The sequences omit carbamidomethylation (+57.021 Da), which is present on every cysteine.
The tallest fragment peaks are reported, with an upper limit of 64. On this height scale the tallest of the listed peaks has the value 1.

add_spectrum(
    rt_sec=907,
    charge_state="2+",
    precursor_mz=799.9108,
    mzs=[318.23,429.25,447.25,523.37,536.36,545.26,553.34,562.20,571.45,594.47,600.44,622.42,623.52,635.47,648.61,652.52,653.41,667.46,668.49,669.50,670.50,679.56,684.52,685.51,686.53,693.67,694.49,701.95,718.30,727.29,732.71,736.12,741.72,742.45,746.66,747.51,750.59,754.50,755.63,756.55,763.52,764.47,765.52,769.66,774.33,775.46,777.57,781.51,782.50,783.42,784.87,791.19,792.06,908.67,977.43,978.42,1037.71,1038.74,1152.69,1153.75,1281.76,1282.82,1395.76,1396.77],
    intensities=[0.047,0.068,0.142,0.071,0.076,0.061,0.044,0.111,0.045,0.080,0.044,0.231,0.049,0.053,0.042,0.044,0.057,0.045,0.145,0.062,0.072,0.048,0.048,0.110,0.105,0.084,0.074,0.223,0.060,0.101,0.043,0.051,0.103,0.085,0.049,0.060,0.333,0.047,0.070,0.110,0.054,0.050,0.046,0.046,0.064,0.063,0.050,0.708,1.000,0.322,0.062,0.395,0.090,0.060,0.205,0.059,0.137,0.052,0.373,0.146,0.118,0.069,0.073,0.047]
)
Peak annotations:
ion	m/z
y3	318.23
y4	447.25
y5	562.20
y9	977.43
y13++	701.95
y14++	750.59
b5	523.37
b6	622.42
b7	679.56
b9	908.67
b10	1037.71
b11	1152.69
b12	1281.76
b13	1395.76
y4-H2O	429.25
y5-NH3	545.26
y7-H2O	774.33
a6	594.47
parent-H2O++	791.19
b6 M+1	623.52
y9 M+1	978.42
b10 M+1	1038.74
b11 M+1	1153.75
b12 M+1	1282.82
b13 M+1	1396.77
Ranking:
- VPGRLVGQTEDENGK, probability 99%
Elemental formula: C66H111N21O25
Theoretical neutral mass: 1597.8060 Da
Precursor error: +0.7 ppm
Explained intensity: 42%
Protein: Probable glycine dehydrogenase (decarboxylating) subunit 1 (gcvPA, P54376)
Residues: 291-305
Taxon: Bacillus subtilis
Stretches of unproven order: G3-L5, Q8-T9, G14-K15

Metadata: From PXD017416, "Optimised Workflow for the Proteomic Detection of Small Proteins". The sample comes from Bacillus subtilis subsp. subtilis str. 168. Recorded for this sample: strain: 168 trp+; material: cells (intracellular proteins); extract: Lys-C digest; method: LTQ Orbitrap Elite, CID. Note that fragmentation was by CID. Low-resolution MS/MS; allow 0.5 m/z on fragment masses.